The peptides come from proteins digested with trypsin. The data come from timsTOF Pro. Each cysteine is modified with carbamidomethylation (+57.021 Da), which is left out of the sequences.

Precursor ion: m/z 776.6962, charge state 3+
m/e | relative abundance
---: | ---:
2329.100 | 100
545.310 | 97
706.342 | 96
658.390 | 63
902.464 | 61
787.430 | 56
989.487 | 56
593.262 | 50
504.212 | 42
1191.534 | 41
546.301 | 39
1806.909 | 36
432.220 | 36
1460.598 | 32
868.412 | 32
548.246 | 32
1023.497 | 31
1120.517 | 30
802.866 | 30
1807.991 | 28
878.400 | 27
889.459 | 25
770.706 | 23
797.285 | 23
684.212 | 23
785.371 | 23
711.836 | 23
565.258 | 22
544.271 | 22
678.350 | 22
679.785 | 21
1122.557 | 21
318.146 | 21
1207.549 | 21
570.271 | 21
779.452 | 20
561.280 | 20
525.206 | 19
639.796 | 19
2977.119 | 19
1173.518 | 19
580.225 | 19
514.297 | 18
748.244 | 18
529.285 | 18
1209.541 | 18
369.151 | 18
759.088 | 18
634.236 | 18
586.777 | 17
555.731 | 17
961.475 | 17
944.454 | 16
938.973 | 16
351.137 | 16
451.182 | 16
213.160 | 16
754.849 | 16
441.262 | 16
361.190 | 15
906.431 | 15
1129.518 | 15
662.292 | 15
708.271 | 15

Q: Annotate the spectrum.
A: 545.310 -> y4, 706.342 -> b7, 658.390 -> y5, 902.464 -> y7, 787.430 -> y6, 989.487 -> y8, 593.262 -> b6, 504.212 -> b5-H2O, 1191.534 -> b12-NH3, 432.220 -> y3, 868.412 -> y15²⁺, 1120.517 -> y9, 802.866 -> y14-H2O²⁺, 711.836 -> y12²⁺, 565.258 -> a6, 678.350 -> a7, 318.146 -> b3-H2O, 1207.549 -> y10, 451.182 -> b4, 906.431 -> b9

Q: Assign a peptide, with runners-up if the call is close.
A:
1) ATYDAAIAENTSMSDELIQER, 0.99

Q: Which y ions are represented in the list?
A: y3, y4, y5, y6, y7, y8, y9, y10, y12 and y15.

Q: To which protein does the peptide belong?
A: Chromosome partitioning protein ParA (BKM63_22040, A0A1J7CIU8), residues 63 to 83; the same sequence is also encoded elsewhere (other genes: 1).

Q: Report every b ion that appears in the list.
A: b4, b6, b7 and b9.

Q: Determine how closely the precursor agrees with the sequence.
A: Error +3.5 ppm vs. calculated m/z 776.6935.